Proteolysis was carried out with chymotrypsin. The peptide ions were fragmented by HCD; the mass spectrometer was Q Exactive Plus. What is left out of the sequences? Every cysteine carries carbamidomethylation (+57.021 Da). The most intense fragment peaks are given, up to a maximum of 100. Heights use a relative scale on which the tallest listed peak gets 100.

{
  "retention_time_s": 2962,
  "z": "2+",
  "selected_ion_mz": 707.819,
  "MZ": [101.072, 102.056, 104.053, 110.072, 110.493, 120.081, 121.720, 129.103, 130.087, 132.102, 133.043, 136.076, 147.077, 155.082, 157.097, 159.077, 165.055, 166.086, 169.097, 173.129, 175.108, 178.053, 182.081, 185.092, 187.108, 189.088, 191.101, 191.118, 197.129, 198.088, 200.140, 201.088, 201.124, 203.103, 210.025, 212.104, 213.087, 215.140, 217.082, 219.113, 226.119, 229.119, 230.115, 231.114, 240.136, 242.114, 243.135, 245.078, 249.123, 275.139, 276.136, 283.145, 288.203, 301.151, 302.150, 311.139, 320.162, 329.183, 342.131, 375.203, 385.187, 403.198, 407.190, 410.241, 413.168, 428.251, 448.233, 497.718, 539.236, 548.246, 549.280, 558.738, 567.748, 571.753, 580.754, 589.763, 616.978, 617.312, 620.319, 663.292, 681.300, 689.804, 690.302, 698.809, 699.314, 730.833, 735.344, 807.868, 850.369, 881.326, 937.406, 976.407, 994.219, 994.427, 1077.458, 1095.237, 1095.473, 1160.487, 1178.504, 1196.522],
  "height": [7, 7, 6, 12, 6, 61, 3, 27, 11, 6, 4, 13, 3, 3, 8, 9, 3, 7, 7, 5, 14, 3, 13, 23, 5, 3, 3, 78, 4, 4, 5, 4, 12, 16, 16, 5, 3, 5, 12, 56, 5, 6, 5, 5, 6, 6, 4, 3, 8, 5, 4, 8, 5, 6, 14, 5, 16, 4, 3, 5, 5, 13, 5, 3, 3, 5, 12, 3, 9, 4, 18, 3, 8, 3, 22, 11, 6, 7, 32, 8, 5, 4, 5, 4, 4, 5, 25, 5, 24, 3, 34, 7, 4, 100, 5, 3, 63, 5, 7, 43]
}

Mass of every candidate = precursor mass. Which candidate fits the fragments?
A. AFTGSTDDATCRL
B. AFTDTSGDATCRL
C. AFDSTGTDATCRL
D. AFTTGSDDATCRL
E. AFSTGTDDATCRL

The peptide is AFTTGSDDATCRL (D).

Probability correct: 0.99
Ion assignments: F immonium 120.081, y1 132.102, C(cam) immonium 133.043, internal TG 159.077, internal TT-CO 175.108, internal TT-H2O 185.092, a2 191.118, internal TT 203.103, b2 219.113, internal FT-H2O 231.114, internal FT 249.123, y2 288.203, b3-H2O 302.150, b3 320.162, b4-H2O 403.198, internal FTTG 407.190, y3 448.233, y9 2+ 497.718, y10-H2O 2+ 539.236, y10 2+ 548.246, y4 549.280, y11-H2O 2+ 589.763, y5 620.319, y12-H2O 2+ 663.292, precursor-H2O 2+ 698.809, precursor-H2O 2+ iso1 699.314, y6 735.344, y7 850.369, y8 937.406, y9-H2O 976.407, y9 994.427, y10-H2O 1077.458, y10 1095.473, y11-H2O 1178.504, y11 1196.522